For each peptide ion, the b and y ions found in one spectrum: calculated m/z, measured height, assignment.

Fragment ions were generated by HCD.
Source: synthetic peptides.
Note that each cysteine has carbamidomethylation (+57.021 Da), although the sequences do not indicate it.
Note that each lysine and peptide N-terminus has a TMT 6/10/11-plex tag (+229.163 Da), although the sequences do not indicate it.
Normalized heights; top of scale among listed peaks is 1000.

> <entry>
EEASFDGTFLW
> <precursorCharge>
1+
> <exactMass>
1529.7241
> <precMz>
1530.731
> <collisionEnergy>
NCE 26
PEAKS
mz 359.213 abund 60 "b1"
mz 488.255 abund 100 "b2"
mz 559.292 abund 120 "b3"
mz 646.325 abund 100 "b4"
mz 793.393 abund 140 "b5"
mz 908.420 abund 980 "b6"
mz 965.441 abund 130 "b7"
mz 1066.489 abund 400 "b8"
mz 1213.557 abund 660 "b9"
mz 1326.641 abund 1000 "b10"

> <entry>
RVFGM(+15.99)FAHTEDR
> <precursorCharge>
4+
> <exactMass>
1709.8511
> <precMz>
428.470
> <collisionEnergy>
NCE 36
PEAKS
mz 175.119 abund 580 "y1"
mz 193.639 abund 100 "b1++"
mz 243.174 abund 10 "b2++"
mz 260.622 abund 20 "y4++"
mz 290.146 abund 440 "y2"
mz 316.708 abund 20 "b3++"
mz 329.151 abund 180 "y5++"
mz 345.218 abund 410 "b4++"
mz 364.670 abund 30 "y6++"
mz 386.271 abund 10 "b1"
mz 418.736 abund 370 "b5++"
mz 419.188 abund 320 "y3"
mz 492.270 abund 200 "b6++"
mz 520.236 abund 1000 "y4"
mz 527.789 abund 110 "b7++"
mz 540.232 abund 10 "y9++"
mz 657.295 abund 250 "y5"
mz 689.430 abund 50 "b4"
mz 728.332 abund 70 "y6"
mz 836.465 abund 50 "b5"
mz 875.401 abund 30 "y7"
mz 983.533 abund 10 "b6"

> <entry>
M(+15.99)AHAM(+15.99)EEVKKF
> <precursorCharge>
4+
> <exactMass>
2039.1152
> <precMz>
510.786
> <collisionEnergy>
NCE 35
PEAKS
mz 166.086 abund 10 "y1"
mz 293.154 abund 1000 "b3++"
mz 328.673 abund 330 "b4++"
mz 377.206 abund 60 "b1"
mz 402.191 abund 100 "b5++"
mz 440.805 abund 290 "y3++"
mz 448.243 abund 160 "b2"
mz 462.269 abund 40 "y7+++"
mz 466.712 abund 40 "b6++"
mz 485.948 abund 60 "y8+++"
mz 490.339 abund 330 "y4++"
mz 523.344 abund 110 "y2"
mz 531.233 abund 30 "b7++"
mz 531.634 abund 50 "y9+++"
mz 554.860 abund 390 "y5++"
mz 585.302 abund 120 "b3"
mz 619.381 abund 650 "y6++"
mz 656.339 abund 20 "b4"
mz 692.899 abund 160 "y7++"
mz 728.418 abund 120 "y8++"

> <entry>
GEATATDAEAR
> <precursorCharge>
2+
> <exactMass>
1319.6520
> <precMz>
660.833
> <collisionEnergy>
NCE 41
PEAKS
mz 175.119 abund 750 "y1"
mz 246.156 abund 1000 "y2"
mz 287.192 abund 70 "b1"
mz 416.234 abund 220 "b2"
mz 446.236 abund 720 "y4"
mz 487.271 abund 90 "b3"
mz 588.319 abund 300 "b4"
mz 659.356 abund 290 "b5"
mz 733.348 abund 70 "y7"
mz 760.404 abund 80 "b6"
mz 875.431 abund 660 "b7"
mz 905.432 abund 80 "y9"
mz 946.468 abund 200 "b8"
mz 1075.510 abund 200 "b9"
mz 1146.548 abund 70 "b10"

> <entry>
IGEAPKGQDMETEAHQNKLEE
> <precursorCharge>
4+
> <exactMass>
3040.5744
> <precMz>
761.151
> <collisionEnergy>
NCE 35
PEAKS
mz 148.060 abund 30 "y1"
mz 343.254 abund 230 "b1"
mz 400.276 abund 70 "b2"
mz 495.277 abund 20 "y6++"
mz 527.837 abund 320 "b6++"
mz 529.318 abund 350 "b3"
mz 556.347 abund 90 "b7++"
mz 563.806 abund 470 "y7++"
mz 599.325 abund 230 "y8++"
mz 600.355 abund 390 "b4"
mz 620.377 abund 180 "b8++"
mz 663.846 abund 470 "y9++"
mz 677.890 abund 1000 "b9++"
mz 685.019 abund 200 "b15+++"
mz 697.408 abund 20 "b5"
mz 727.705 abund 210 "b16+++"
mz 743.410 abund 240 "b10++"
mz 747.445 abund 210 "y4"
mz 765.719 abund 130 "b17+++"
mz 807.932 abund 480 "b11++"
mz 814.749 abund 60 "y17+++"
mz 838.428 abund 30 "y18+++"
mz 858.456 abund 220 "b12++"
mz 861.488 abund 550 "y5"
mz 900.450 abund 60 "y20+++"
mz 922.500 abund 80 "b19+++"
mz 922.977 abund 800 "b13++"
mz 958.495 abund 670 "b14++"
mz 989.547 abund 420 "y6"
mz 994.465 abund 20 "y15++"
mz 1027.025 abund 60 "b15++"
mz 1126.605 abund 110 "y7"
mz 1197.642 abund 60 "y8"
mz 1221.620 abund 20 "y17++"
mz 1326.685 abund 20 "y9"